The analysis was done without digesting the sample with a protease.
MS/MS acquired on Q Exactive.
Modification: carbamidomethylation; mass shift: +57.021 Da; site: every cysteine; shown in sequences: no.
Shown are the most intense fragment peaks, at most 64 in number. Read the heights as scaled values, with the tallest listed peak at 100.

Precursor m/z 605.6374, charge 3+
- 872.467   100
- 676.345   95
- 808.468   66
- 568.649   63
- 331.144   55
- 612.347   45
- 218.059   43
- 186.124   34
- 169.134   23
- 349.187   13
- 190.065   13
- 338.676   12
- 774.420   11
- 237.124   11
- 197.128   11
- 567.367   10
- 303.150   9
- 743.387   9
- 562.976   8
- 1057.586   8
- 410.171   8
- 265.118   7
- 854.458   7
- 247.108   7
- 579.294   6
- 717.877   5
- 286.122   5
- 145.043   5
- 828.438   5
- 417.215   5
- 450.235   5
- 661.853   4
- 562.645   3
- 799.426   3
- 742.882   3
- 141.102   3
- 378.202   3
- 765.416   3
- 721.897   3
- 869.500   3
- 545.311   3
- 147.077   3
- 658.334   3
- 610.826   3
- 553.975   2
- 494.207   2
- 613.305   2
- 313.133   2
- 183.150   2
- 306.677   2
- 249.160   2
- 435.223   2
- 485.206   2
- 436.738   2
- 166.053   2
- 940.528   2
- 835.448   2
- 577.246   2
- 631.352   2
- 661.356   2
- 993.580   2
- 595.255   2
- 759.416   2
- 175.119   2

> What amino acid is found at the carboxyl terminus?
Methionine (M).

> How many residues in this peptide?
16 amino acid residues.

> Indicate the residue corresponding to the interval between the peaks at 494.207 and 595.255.
The gap equals 101.048 and corresponds to threonine (T), which has a residue mass of 101.048.

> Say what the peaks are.
166.053 [y_1], 169.134 [internal-PV-CO], 186.124 [internal-GK], 190.065 [a_2], 197.128 [internal-PV], 218.059 [b_2], 237.124 [internal-YT-CO], 247.108 [internal-YT-H2O], 265.118 [internal-YT], 303.150 [a_3], 306.677 [y_6-CH4SO++], 313.133 [b_3-H2O], 331.144 [b_3], 338.676 [y_6++], 349.187 [internal-YGK], 378.202 [internal-LYT], 435.223 [internal-GLYT], 436.738 [y_8++], 450.235 [internal-TYGK], 485.206 [internal-YTYG], 494.207 [b_4], 577.246 [b_5-H2O], 579.294 [y_5], 595.255 [b_5], 610.826 [y_11++], 612.347 [y_6-CH4SO], 658.334 [y_6-H2O], 661.356 [y_12++], 676.345 [y_6], 742.882 [y_13++], 799.426 [y_14++], 808.468 [y_8-CH4SO], 854.458 [y_8-H2O], 872.467 [y_8], 993.580 [y_10-CH4SO], 1057.586 [y_10]

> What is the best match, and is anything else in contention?
1. CGLYTYGKPVPGRVTM[Oxidation] (prob. 99%)

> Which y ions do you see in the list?
y1, y5, y6, y8, y10, y11, y12, y13 and y14.

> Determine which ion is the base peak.
You are looking at y_8 at m/z 872.467, which corresponds to the last 8 residues (PVPGRVTM), charge 1+.

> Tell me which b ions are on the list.
b2, b3, b4 and b5.